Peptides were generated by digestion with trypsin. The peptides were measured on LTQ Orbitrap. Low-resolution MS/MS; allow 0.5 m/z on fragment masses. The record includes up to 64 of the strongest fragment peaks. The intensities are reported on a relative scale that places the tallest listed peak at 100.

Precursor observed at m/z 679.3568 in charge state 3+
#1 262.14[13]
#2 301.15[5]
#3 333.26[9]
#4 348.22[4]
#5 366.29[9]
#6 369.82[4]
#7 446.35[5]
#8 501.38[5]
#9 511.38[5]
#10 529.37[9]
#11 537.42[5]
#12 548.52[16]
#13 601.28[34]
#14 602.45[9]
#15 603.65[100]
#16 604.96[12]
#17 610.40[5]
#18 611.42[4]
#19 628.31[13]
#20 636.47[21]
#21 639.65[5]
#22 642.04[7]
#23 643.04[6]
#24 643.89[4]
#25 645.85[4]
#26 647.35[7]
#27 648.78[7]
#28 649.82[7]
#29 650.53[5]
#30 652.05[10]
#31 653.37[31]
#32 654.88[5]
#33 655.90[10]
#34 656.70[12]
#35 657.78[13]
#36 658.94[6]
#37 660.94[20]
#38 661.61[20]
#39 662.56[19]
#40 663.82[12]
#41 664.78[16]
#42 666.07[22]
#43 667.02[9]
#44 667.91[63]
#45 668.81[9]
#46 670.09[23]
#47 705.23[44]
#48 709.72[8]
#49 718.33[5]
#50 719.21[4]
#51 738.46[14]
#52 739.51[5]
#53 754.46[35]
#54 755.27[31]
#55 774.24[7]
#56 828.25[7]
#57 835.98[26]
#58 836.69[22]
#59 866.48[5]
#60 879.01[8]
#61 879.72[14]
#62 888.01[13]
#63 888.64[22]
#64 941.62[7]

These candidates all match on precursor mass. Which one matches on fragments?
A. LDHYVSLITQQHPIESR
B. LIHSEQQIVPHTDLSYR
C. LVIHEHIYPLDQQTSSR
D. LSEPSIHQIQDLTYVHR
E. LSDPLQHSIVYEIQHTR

Answer: A
Matching the b and y ions to the spectrum gives 20 for A, 7 for B, 3 for C, 3 for D and 0 for E.

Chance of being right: 99%
Identified fragments: 262.14: y2, 348.22: b3-H2O, 366.29: b3, 369.82: y6(2+), 529.37: b4, 548.52: y9(2+), 601.28: y5, 602.45: y5+i, 603.65: y15(3+), 604.96: y10(2+), 628.31: b5, 661.61: y11(2+), 705.23: y12(2+), 718.33: b12(2+), 738.46: y6, 739.51: y6+i, 754.46: y13(2+), 835.98: y14(2+), 866.48: y7, 879.01: b15-H2O(2+), 888.01: b15(2+), 941.62: b8